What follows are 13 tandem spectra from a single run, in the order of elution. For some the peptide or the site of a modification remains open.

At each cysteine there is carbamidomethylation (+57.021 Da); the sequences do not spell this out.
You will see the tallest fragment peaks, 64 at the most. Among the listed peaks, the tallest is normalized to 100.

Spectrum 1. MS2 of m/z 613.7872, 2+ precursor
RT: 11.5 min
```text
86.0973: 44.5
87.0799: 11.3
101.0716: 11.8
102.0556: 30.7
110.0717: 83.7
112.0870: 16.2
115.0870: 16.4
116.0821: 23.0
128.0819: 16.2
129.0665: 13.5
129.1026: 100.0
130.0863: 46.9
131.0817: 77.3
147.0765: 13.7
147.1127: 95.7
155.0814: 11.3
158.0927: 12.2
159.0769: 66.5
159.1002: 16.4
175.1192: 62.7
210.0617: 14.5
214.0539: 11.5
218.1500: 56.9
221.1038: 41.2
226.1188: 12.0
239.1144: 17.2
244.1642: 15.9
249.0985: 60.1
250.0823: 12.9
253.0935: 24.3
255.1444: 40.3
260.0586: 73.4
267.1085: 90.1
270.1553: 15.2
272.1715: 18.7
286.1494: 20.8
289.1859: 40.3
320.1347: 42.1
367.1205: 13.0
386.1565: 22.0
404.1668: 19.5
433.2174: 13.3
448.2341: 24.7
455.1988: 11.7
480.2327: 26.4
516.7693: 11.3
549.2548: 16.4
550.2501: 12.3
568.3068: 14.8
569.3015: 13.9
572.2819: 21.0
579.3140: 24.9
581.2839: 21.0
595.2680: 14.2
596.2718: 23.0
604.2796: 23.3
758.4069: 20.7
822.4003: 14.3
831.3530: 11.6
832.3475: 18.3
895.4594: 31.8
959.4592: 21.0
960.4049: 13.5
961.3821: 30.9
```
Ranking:
1. EHHDAM(ox)SIAAK picked at isotope +1	99%
Chemical formula: C50H80N16O18S
Backbone bonds with an ion: 5 of 10
Residues whose order the peaks leave open: E1-H2, D4-I8
What each peak is:
- y1, 147.1127
- y2, 218.1500
- y3, 289.1859
- y8, 822.4003
- y9, 959.4592
- y9^2+, 480.2327
- b2, 267.1085
- b3, 404.1668
- y1-H2O, 129.1026
- y1-NH3, 130.0863
- y8-CH4SO, 758.4069
- y9-CH4SO, 895.4594
- y9-CH4SO^2+, 448.2341
- b2-H2O, 249.0985
- b3-H2O, 386.1565
- a1, 102.0556
- a2, 239.1144
- precursor-CH4SO^2+, 581.2839
- precursor-H2O^2+, 604.2796
- Imm-L/I, 86.0973
- Imm-H, 110.0717

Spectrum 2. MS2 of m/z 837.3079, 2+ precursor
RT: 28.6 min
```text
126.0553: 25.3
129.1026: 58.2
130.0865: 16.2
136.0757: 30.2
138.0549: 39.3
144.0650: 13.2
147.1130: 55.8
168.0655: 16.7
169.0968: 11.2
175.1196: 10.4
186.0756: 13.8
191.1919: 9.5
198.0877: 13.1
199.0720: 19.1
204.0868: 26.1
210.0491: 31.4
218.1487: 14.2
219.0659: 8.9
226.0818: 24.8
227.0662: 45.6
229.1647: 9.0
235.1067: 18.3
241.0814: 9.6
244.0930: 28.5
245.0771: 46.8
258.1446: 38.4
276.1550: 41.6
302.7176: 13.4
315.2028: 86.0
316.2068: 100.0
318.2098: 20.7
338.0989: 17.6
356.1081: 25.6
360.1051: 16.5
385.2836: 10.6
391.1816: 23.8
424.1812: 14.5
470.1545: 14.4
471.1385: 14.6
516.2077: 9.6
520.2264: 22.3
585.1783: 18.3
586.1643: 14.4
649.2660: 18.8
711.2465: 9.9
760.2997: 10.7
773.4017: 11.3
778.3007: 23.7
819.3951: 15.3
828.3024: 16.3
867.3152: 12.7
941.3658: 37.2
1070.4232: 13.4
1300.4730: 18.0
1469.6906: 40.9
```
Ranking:
1. QDEDDEYEEEDEK picked at isotope +1	99%
Chemical formula: C66H93N15O36
Backbone bonds with an ion: 10 of 12
Residues whose order the peaks leave open: Q1-D2
What each peak is:
- y1, 147.1130
- y2, 276.1550
- y3, 391.1816
- y4, 520.2264
- y5, 649.2660
- y6, 778.3007
- y7, 941.3658
- y8, 1070.4232
- y10, 1300.4730
- b2, 244.0930
- y1-H2O, 129.1026
- y1-NH3, 130.0865
- y2-H2O, 258.1446
- y6-H2O, 760.2997
- b2-H2O, 226.0818
- b2-NH3, 227.0662
- b3-NH3, 356.1081
- b4-H2O, 470.1545
- b4-NH3, 471.1385
- b5-H2O, 585.1783
- b5-NH3, 586.1643
- int(DE), 245.0771
- int(DED), 360.1051
- Imm-Y, 136.0757

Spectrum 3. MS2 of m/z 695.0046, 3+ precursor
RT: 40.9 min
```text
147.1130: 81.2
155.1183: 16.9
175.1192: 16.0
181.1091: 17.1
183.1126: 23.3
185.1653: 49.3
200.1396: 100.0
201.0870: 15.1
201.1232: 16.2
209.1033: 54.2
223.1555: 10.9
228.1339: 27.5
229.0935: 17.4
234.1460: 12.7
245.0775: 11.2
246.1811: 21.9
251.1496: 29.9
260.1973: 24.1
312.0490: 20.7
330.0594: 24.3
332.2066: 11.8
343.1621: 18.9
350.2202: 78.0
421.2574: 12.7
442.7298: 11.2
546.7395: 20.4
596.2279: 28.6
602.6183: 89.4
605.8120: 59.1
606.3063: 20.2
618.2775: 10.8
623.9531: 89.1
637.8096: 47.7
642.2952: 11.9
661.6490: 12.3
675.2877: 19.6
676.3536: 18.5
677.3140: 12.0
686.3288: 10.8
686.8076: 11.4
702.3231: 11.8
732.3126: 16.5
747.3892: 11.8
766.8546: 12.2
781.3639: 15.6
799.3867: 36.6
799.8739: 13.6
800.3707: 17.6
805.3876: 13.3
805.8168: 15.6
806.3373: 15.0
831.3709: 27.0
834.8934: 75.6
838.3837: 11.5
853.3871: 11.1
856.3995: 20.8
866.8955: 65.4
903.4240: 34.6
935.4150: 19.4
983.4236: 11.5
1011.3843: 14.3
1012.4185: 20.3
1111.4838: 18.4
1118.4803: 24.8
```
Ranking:
1. VLHAEEEPRGADQENM(ox)LK picked at isotope +1	99%
Chemical formula: C86H140N26O32S
Backbone bonds with an ion: 11 of 17
Residues whose order the peaks leave open: P8-E14
What each peak is:
- y1, 147.1130
- y2, 260.1973
- y11^2+, 637.8096
- y12^2+, 702.3231
- y13^2+, 766.8546
- y14^2+, 831.3709
- y15^2+, 866.8955
- y16^2+, 935.4150
- y16^3+, 623.9531
- y17^3+, 661.6490
- b3, 350.2202
- b4, 421.2574
- b14^2+, 781.3639
- b15^2+, 838.3837
- y11-CH4SO^2+, 605.8120
- y15-CH4SO^2+, 834.8934
- y16-CH4SO^2+, 903.4240
- b3-H2O, 332.2066
- a2, 185.1653

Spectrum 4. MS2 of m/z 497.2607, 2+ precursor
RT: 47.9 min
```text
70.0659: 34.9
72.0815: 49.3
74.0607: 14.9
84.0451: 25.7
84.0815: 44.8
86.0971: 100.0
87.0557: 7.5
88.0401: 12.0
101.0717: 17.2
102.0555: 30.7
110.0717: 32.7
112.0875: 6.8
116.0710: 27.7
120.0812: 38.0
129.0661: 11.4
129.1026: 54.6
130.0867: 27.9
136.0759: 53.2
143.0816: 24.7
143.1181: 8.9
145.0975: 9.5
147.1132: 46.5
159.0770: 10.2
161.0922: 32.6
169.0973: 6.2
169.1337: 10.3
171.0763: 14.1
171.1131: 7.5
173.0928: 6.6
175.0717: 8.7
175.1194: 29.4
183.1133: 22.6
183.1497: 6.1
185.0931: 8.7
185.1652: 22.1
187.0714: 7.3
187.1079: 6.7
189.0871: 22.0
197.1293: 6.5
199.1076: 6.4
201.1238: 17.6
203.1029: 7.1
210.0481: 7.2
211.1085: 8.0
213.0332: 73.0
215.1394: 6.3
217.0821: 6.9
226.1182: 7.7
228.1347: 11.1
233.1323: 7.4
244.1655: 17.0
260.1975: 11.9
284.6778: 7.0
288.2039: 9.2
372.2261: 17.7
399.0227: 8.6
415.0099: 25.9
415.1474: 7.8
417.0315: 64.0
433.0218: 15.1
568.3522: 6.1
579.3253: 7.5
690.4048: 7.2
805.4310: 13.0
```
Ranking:
1. STDDTTLLK	70%
What each peak is:
- y1, 147.1132
- y2, 260.1975
- y6, 690.4048
- y7, 805.4310
- b2, 189.0871
- y1-H2O, 129.1026
- y1-NH3, 130.0867
- b2-H2O, 171.0763
- a2, 161.0922
- Imm-T, 74.0607
- Imm-K-NH3, 84.0815
- Imm-L/I, 86.0971
- Imm-D, 88.0401

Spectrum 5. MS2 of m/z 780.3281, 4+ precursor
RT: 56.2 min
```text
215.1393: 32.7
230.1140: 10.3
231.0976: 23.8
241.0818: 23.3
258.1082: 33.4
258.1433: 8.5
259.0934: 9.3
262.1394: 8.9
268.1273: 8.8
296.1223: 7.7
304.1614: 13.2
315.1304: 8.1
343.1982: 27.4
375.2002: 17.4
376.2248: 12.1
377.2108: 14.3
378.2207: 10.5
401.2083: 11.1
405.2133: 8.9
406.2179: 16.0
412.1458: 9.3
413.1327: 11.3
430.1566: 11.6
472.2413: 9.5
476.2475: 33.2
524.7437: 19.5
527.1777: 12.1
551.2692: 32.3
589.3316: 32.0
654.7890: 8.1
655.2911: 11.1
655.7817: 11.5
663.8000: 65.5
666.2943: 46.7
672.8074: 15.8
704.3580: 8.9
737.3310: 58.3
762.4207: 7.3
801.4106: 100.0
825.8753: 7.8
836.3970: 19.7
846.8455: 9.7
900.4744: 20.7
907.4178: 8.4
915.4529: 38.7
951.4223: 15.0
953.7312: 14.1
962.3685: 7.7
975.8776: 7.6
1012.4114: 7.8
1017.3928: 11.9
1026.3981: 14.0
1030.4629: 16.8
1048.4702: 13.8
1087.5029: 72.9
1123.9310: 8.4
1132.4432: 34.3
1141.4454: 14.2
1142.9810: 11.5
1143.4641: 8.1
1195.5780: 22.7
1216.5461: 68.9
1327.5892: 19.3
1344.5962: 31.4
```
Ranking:
1. EETDDDKFEENDERESTPDVADSSTEK picked at isotope +1	90%
Chemical formula: C124H189N33O61
Backbone bonds with an ion: 9 of 26
Residues whose order the peaks leave open: T3-K7, F8-D12, E13-T17, S23-K27
What each peak is:
- y5, 551.2692
- y6, 666.2943
- y7, 737.3310
- y8, 836.3970
- y9, 951.4223
- y10, 1048.4702
- y10^2+, 524.7437
- y15^2+, 825.8753
- y20^2+, 1142.9810
- y25^3+, 953.7312
- b2, 259.0934
- b19^2+, 1141.4454
- y2-H2O, 258.1433
- y10-H2O, 1030.4629
- b2-H2O, 241.0818
- b8-H2O, 962.3685
- b16-H2O^2+, 975.8776
- b17-H2O^2+, 1026.3981
- b19-H2O^2+, 1132.4432
- a2, 231.0976
- int(KFE), 405.2133

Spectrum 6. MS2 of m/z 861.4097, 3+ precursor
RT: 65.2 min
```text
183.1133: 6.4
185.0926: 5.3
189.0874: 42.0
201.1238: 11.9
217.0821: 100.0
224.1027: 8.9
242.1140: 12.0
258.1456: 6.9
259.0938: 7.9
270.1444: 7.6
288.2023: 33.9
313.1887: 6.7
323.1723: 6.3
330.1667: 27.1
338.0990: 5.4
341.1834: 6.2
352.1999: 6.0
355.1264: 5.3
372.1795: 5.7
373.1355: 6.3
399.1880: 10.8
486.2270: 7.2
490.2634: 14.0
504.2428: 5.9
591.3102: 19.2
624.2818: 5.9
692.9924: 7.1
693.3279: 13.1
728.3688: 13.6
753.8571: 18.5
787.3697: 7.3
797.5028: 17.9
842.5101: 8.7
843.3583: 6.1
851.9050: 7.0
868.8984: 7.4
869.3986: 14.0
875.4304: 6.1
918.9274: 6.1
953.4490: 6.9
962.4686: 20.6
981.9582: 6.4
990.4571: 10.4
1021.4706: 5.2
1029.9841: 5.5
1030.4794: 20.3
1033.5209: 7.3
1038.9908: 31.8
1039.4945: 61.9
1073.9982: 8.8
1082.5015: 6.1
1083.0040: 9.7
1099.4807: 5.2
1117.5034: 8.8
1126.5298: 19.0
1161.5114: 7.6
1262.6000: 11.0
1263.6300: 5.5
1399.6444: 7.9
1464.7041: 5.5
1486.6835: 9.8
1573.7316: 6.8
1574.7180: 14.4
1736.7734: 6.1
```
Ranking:
1. SELSSPGSVYSSHTQASFHTGGTQK picked at isotope +2	99%
Chemical formula: C109H166N32O41
Backbone bonds with an ion: 16 of 24
Residues whose order the peaks leave open: S1-E2, G7-V9, T14-Q15, G21-K25
What each peak is:
- y5, 490.2634
- y6, 591.3102
- y7, 728.3688
- y8, 875.4304
- y9, 962.4686
- y10, 1033.5209
- y12, 1262.6000
- y13, 1399.6444
- y14, 1486.6835
- y15, 1573.7316
- y15^2+, 787.3697
- y16, 1736.7734
- y16^2+, 868.8984
- y19^2+, 990.4571
- y20^2+, 1038.9908
- y21^2+, 1082.5015
- b2, 217.0821
- b3, 330.1667
- y2-NH3, 258.1456
- y18-NH3^2+, 953.4490
- y19-NH3^2+, 981.9582
- y20-H2O^2+, 1029.9841
- y20-NH3^2+, 1030.4794
- y21-NH3^2+, 1073.9982
- y22-NH3^2+, 1117.5034
- b4-H2O, 399.1880
- b5-H2O, 486.2270
- a2, 189.0874
- int(LS-H2O), 183.1133
- int(SP), 185.0926
- int(LS), 201.1238
- int(SPG-H2O), 224.1027
- int(SPG), 242.1140
- int(PGSV), 341.1834
- int(PGSVY), 504.2428
- y16^2+ 13C, 869.3986
- y20^2+ 13C, 1039.4945
- y21^2+ 13C, 1083.0040

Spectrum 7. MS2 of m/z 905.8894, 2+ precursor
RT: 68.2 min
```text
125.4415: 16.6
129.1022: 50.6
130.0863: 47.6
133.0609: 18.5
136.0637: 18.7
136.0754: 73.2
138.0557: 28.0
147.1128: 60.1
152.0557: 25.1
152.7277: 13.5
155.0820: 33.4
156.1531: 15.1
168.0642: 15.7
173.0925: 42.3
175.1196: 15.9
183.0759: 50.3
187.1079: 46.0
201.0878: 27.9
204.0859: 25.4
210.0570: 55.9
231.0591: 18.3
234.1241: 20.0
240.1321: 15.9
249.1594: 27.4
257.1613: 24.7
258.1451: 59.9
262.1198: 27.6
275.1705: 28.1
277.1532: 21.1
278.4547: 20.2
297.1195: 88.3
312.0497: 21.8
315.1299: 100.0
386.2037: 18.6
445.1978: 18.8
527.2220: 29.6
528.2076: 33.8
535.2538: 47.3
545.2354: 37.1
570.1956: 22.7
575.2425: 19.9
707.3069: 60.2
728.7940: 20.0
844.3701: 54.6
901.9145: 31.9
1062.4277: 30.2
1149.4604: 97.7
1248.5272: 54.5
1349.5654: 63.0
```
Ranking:
1. EANFTVSSMHGDMEQK	90%
Chemical formula: C74H115N21O28S2
Backbone bonds with an ion: 11 of 15
Residues whose order the peaks leave open: E1-A2, S8-M9, G11-D12, M13-E14
What each peak is:
- y1, 147.1128
- y2, 275.1705
- y4, 535.2538
- y6, 707.3069
- y7, 844.3701
- y9, 1062.4277
- y10, 1149.4604
- y10^2+, 575.2425
- y11, 1248.5272
- y12, 1349.5654
- b2, 201.0878
- b3, 315.1299
- y1-H2O, 129.1022
- y1-NH3, 130.0863
- y2-H2O, 257.1613
- y2-NH3, 258.1451
- y3-H2O, 386.2037
- b2-H2O, 183.0759
- b3-H2O, 297.1195
- b5-H2O, 545.2354
- a2, 173.0925
- int(VS), 187.1079
- int(NF-CO), 234.1241
- int(NF), 262.1198

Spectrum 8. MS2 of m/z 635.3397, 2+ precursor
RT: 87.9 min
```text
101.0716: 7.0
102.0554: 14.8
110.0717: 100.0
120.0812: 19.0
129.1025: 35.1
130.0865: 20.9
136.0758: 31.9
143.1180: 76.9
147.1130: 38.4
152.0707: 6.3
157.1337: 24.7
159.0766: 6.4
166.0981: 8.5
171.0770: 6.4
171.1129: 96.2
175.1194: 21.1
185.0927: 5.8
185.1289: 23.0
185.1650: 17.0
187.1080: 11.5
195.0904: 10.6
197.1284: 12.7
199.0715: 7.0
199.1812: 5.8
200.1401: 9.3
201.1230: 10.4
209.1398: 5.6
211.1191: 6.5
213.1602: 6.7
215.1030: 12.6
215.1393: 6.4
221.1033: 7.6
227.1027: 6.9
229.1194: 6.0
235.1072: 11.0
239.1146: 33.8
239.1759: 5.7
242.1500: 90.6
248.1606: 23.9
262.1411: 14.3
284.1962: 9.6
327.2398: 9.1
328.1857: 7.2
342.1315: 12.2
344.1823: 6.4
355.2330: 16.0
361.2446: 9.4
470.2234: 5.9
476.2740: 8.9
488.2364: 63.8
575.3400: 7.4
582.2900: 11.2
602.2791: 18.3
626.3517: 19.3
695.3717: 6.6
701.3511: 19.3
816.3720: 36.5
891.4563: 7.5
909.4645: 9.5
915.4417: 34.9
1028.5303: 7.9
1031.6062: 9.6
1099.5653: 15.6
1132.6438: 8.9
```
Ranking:
1. AVALVDVNPEDK	99%
Chemical formula: C55H92N14O20
Backbone bonds with an ion: 9 of 11
Residues whose order the peaks leave open: A1-V2, P9-E10
What each peak is:
- y1, 147.1130
- y2, 262.1411
- y4, 488.2364
- y5, 602.2791
- y6, 701.3511
- y7, 816.3720
- y8, 915.4417
- y9, 1028.5303
- y10, 1099.5653
- b2, 171.1129
- b3, 242.1500
- b4, 355.2330
- y1-H2O, 129.1025
- y1-NH3, 130.0865
- y4-H2O, 470.2234
- a2, 143.1180
- a4, 327.2398
- int(AL-CO), 157.1337
- int(AL), 185.1289
- int(LV-CO), 185.1650
- int(VD-CO), 187.1080
- int(LV), 213.1602
- int(VD), 215.1030
- int(PE), 227.1027
- int(VAL), 284.1962
- int(LVD), 328.1857
- int(PED), 342.1315
- Imm-E, 102.0554

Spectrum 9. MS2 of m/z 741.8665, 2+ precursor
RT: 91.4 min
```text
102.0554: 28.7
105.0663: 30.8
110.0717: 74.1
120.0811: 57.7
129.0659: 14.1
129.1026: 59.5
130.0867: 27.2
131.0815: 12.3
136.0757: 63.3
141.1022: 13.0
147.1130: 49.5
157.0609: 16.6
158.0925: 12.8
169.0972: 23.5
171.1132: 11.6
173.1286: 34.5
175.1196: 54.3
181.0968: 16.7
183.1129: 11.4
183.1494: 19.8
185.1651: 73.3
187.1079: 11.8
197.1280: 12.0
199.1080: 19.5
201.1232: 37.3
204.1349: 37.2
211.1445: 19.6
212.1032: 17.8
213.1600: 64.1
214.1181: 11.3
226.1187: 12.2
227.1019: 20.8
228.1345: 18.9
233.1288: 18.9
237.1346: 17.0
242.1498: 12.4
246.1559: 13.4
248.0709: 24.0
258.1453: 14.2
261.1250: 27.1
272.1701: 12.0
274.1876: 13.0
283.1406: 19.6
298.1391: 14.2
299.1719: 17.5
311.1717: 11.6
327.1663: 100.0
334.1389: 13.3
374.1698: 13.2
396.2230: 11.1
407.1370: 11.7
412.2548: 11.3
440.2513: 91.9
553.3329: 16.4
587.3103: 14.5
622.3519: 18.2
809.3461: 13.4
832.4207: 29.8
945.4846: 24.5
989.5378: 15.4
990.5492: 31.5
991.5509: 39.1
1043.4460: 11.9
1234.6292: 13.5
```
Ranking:
1. IVLNSFSNGEW(diox)GK	35%
What each peak is:
- y1, 147.1130
- y2, 204.1349
- y7, 809.3461
- y9, 1043.4460
- b2, 213.1600
- y1-H2O, 129.1026
- y1-NH3, 130.0867
- y2-NH3, 187.1079
- a2, 185.1651
- Imm-E, 102.0554
- Imm-F, 120.0811

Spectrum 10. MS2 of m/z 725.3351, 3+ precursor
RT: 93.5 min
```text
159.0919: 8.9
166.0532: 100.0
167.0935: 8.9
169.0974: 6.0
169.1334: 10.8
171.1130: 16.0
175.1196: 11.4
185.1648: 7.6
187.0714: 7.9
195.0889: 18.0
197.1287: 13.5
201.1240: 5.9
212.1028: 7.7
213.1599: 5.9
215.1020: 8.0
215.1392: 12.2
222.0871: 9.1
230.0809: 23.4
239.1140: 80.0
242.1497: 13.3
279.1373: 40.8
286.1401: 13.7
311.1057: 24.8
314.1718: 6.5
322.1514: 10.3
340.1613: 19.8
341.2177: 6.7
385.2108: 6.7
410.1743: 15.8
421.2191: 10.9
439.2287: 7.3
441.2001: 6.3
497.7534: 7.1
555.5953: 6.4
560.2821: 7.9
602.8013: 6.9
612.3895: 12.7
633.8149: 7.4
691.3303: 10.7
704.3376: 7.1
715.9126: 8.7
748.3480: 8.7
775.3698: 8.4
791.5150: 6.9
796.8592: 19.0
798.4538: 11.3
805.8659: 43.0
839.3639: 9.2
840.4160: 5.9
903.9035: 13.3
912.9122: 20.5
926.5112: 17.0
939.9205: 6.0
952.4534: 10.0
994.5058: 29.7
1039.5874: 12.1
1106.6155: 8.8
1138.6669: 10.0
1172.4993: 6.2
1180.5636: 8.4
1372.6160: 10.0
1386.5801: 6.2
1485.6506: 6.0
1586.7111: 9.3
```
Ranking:
1. THTVTSGVAHGAFDNDVDALM(ox)	99%
Chemical formula: C91H140N26O34S
Backbone bonds with an ion: 11 of 20
Residues whose order the peaks leave open: T1-H2, T5-A12, V17-D18
What each peak is:
- y1, 166.0532
- y2, 279.1373
- b2, 239.1140
- b3, 340.1613
- b4, 439.2287
- b12^2+, 560.2821
- b13^2+, 633.8149
- b14^2+, 691.3303
- b15^2+, 748.3480
- b16^2+, 805.8659
- b18^2+, 912.9122
- y2-CH4SO, 215.1392
- b3-H2O, 322.1514
- b4-H2O, 421.2191
- b16-H2O^2+, 796.8592
- b18-H2O^2+, 903.9035
- b19-NH3^2+, 939.9205
- int(HG-CO), 167.0935
- int(VA), 171.1130
- int(DA), 187.0714
- int(HG), 195.0889
- int(TV), 201.1240
- int(DV), 215.1020
- int(VDA), 286.1401

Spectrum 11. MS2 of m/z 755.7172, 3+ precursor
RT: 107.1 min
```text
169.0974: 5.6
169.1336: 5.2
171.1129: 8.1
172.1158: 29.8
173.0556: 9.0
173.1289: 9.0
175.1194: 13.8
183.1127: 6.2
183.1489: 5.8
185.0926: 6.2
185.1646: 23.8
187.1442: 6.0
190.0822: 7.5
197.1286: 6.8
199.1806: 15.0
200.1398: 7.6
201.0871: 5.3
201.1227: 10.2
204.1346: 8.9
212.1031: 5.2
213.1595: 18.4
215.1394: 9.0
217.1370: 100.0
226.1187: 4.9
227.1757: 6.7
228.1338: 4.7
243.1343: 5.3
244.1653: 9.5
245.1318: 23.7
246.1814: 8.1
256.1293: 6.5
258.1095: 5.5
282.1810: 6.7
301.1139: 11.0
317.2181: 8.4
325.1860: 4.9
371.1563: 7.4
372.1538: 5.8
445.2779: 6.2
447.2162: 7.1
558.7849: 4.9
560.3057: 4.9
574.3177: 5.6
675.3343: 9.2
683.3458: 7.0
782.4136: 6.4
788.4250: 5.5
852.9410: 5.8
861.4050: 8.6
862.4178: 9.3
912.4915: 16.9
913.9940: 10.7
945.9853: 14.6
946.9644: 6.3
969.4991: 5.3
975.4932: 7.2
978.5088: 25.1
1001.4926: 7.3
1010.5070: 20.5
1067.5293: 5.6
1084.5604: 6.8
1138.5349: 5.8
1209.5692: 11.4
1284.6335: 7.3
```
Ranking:
1. MLEGEETRVGLTQM(ox)VEQAVK picked at isotope +1	90%
Chemical formula: C94H162N26O34S2
Backbone bonds with an ion: 8 of 19
Residues whose order the peaks leave open: M1-L2, G4-E5, T7-V15, V19-K20
What each peak is:
- y2, 246.1814
- y3, 317.2181
- y4, 445.2779
- y5, 574.3177
- y14^2+, 788.4250
- y15^2+, 852.9410
- y17^2+, 945.9853
- y18^2+, 1010.5070
- b2, 245.1318
- y18-CH4SO^2+, 978.5088
- y18-H2O^2+, 1001.4926
- a2, 217.1370

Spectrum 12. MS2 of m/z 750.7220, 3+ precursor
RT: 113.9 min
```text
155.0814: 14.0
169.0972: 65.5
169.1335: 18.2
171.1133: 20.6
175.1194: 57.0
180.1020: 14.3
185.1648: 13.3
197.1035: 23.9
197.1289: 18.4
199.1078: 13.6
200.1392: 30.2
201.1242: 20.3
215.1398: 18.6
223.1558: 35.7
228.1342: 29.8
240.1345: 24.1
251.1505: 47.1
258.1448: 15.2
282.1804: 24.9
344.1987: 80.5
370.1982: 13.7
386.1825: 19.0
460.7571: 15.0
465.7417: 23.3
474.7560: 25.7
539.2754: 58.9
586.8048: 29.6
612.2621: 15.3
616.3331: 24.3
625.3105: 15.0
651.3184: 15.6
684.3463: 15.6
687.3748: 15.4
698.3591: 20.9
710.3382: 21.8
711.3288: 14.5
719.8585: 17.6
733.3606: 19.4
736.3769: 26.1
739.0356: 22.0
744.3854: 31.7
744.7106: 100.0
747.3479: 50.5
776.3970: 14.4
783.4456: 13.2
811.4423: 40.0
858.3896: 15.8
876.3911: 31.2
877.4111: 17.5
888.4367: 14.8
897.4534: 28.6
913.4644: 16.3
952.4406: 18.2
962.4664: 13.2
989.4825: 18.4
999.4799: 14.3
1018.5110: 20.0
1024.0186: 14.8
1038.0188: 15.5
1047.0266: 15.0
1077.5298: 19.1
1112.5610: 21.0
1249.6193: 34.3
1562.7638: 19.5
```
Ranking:
1. GRLENQLHELEQDLNRER picked at isotope +1	99%
Chemical formula: C92H153N33O33
Backbone bonds with an ion: 9 of 17
Residues whose order the peaks leave open: G1-R2, L3-E4, N5-Q6, L10-E11, Q12-D13, L14-E17
What each peak is:
- y1, 175.1194
- y5^2+, 344.1987
- y7^2+, 465.7417
- y9^2+, 586.8048
- y11^2+, 719.8585
- y12^2+, 776.3970
- y14^2+, 897.4534
- y16^2+, 1018.5110
- b6, 698.3591
- b7, 811.4423
- b8^2+, 474.7560
- b9^2+, 539.2754
- b13, 1562.7638
- b17^2+, 1038.0188
- y14-H2O^2+, 888.4367
- b2-NH3, 197.1035
- a7, 783.4456
- precursor-H2O^3+, 744.3854
- precursor-NH3^3+, 744.7106
- int(LN-CO), 200.1392
- int(LH-CO), 223.1558
- int(LN), 228.1342
- int(LH), 251.1505

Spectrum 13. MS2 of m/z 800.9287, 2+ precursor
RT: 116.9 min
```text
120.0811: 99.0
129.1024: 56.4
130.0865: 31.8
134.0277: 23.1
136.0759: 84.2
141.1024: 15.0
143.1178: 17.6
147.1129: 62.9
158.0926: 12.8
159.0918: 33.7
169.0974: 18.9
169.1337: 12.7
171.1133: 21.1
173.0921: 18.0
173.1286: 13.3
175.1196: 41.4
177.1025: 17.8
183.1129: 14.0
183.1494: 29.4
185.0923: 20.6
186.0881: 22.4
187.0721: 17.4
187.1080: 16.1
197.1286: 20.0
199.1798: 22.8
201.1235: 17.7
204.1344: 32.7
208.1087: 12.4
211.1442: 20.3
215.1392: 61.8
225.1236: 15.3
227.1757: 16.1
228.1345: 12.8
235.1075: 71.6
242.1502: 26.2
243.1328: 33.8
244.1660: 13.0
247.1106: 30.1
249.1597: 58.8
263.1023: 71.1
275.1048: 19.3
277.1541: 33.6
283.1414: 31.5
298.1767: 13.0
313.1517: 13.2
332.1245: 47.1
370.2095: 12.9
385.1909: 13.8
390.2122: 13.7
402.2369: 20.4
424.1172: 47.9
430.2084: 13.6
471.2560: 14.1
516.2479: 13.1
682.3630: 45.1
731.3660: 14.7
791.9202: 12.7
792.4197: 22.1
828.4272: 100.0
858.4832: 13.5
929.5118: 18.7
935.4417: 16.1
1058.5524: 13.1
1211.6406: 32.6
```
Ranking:
1. YIVTEHGIANLWGK	20%
2. EIFPGQFVPSVSHR picked at isotope +1	15%
What each peak is (best match):
- y1, 147.1129
- y2, 204.1344
- y3, 390.2122
- y8, 858.4832
- b2, 277.1541
- b11, 1211.6406
- y1-H2O, 129.1024
- y1-NH3, 130.0865
- y2-NH3, 187.1080
- a2, 249.1597
- precursor-H2O^2+, 791.9202
- precursor-NH3^2+, 792.4197
- int(GIA), 242.1502
- Imm-Y, 136.0759
- Imm-W, 159.0918

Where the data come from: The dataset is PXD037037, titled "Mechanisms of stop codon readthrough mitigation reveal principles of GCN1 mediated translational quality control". Species in the dataset: Caenorhabditis elegans and Homo sapiens. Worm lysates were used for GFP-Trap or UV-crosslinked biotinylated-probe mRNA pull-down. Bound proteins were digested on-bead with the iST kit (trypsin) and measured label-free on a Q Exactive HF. Digestion of the proteins employed trypsin. The peptide ions were fragmented by HCD; the mass spectrometer was Q Exactive HF.